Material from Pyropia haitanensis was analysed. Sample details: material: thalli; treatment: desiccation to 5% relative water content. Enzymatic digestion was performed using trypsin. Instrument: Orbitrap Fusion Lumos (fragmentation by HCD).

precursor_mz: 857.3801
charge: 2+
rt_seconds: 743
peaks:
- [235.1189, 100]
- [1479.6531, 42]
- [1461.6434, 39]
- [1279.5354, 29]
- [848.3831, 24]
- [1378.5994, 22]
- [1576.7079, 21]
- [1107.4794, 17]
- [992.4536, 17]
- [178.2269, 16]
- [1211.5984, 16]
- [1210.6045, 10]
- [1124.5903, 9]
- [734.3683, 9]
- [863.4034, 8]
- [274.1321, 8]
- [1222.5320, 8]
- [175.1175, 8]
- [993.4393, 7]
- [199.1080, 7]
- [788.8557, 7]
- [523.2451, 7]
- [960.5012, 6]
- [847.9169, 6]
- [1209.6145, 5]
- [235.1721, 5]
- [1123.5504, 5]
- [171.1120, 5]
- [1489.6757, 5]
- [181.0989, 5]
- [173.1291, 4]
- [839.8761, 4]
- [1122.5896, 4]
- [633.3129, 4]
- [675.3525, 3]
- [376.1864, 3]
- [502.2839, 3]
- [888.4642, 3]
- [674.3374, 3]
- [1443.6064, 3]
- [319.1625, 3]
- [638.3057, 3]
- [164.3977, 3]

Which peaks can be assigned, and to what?
  175.1175 y1
  502.2839 y4
  633.3129 y5
  734.3683 y6
  863.4034 y7
  992.4536 y8
  1107.4794 y9
  1222.5320 y10
  1279.5354 y11
  1378.5994 y12
  1479.6531 y13
  1576.7079 y14
  788.8557 y14(2+)
  235.1189 b2
  1461.6434 y13-H2O
  848.3831 p-H2O(2+)
  171.1120 internal PT-CO
  181.0989 internal PT-H2O
  199.1080 internal PT

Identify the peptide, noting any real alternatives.
HPTVGDDEETMNNVR (99%)